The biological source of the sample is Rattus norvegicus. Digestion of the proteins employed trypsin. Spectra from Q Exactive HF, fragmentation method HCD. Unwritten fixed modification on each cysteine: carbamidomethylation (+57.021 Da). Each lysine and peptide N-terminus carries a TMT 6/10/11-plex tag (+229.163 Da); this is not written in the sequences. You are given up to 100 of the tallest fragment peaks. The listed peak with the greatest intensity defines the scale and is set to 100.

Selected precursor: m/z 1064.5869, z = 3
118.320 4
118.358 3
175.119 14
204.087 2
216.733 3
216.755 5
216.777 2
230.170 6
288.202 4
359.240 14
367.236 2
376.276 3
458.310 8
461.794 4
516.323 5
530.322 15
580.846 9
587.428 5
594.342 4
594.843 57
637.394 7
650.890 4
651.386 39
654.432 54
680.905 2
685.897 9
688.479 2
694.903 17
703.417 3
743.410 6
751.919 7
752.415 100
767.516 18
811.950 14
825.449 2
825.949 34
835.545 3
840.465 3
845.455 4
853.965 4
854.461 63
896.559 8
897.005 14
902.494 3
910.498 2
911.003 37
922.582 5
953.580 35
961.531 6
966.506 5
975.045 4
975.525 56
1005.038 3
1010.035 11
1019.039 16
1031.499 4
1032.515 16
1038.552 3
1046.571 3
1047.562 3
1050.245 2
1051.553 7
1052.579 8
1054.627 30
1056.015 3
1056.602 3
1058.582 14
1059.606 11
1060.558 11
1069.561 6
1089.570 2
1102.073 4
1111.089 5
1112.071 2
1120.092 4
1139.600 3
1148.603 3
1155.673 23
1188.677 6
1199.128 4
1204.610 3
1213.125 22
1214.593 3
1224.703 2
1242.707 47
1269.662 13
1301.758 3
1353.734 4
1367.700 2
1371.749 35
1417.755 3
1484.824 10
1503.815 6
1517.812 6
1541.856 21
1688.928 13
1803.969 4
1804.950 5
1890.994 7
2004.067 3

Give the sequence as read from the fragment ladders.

The precursor at m/z 1064.5869 with charge 3+ has a neutral mass of 3190.739 Da.

y ladder (C-terminus first), start = water + proton (19.018):
y1 175.119: +156.101 = R
y2 288.202: +113.083 = L/I
y3 359.240: +71.038 = A
y4 458.310: +99.070 = V
y6 654.432: +196.122 = a mass that would fit P + V
y7 767.516: +113.084 = L/I
y8 896.559: +129.043 = E
y9 953.580: +57.021 = G
y10 1054.627: +101.047 = T
y11 1155.673: +101.046 = T
y12 1242.707: +87.034 = S
y13 1371.749: +129.042 = E
y14 1484.824: +113.075 = L/I
y15 1541.856: +57.032 = G
y16 1688.928: +147.072 = F
y18 1890.994: +202.066 = a mass that would fit A + M, or D + S
y19 2004.067: +113.073 = L/I
What is left from the last y ion to MH+: 1187.68 = a stretch that the mass alone does not identify

From the N-terminus, the b series, with one proton (1.007) as its origin:
b1 587.428: +586.421 = K(+229.16) with the terminal +229.16
b2 688.479: +101.051 = T
b3 835.545: +147.066 = F
b4 922.582: +87.037 = S
b6 1188.677: +266.095 = a mass that would fit E + H
b7 1301.758: +113.081 = L/I
b9 1503.815: +202.057 = a mass that would fit D + S

Reading, N- to C-terminus: KTFS<gap 266.095>L<gap 202.057>FGLESTTGEL<gap 196.122>VALR (unresolved stretches are given as masses). Mass does not tell L from I, so L stands for either.

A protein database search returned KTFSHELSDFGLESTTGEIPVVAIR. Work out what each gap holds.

266.095: HE, 266.102 by calculation
202.057: SD, 202.059 by calculation
196.122: PV, 196.121 by calculation
Total: 3190.728 Da calculated, 3190.739 Da from the precursor.

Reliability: confident
Peak labels: 175.119 (y1 +R), 288.202 (y2 +I), 359.240 (y3 +A), 458.310 (y4 +V), 654.432 (y6 +PV), 767.516 (y7 +I), 896.559 (y8 +E), 953.580 (y9 +G), 1054.627 (y10 +T), 1155.673 (y11 +T), 1242.707 (y12 +S), 1371.749 (y13 +E), 1484.824 (y14 +L), 1541.856 (y15 +G), 1688.928 (y16 +F), 1890.994 (y18 +SD), 2004.067 (y19 +L), 587.428 (b1 +K), 688.479 (b2 +T), 835.545 (b3 +F), 922.582 (b4 +S), 461.794 (b4 2+), 530.322 (b5 2+ +H), 1188.677 (b6 +E), 594.843 (b6 2+), 1301.758 (b7 +L), 651.386 (b7 2+), 694.903 (b8 2+ +S), 1503.815 (b9 +D), 752.415 (b9 2+), 825.949 (b10 2+ +F), 854.461 (b11 2+ +G), 911.003 (b12 2+ +L), 975.525 (b13 2+ +E), 1019.039 (b14 2+ +S), 1069.561 (b15 2+ +T), 1120.092 (b16 2+ +T), 1148.603 (b17 2+ +G), 1213.125 (b18 2+ +E), 1269.662 (b19 2+ +I), 1224.703 (y12-H2O), 1353.734 (y13-H2O), 685.897 (b8-H2O 2+), 743.410 (b9-H2O 2+), 845.455 (b11-H2O 2+), 1010.035 (b14-H2O 2+), 1060.558 (b15-H2O 2+), 1111.089 (b16-H2O 2+), 1139.600 (b17-H2O 2+), 1204.610 (b18-NH3 2+), 1058.582 (precursor-H2O 3+), 367.236 (PVVA internal), 230.170 (tag ion)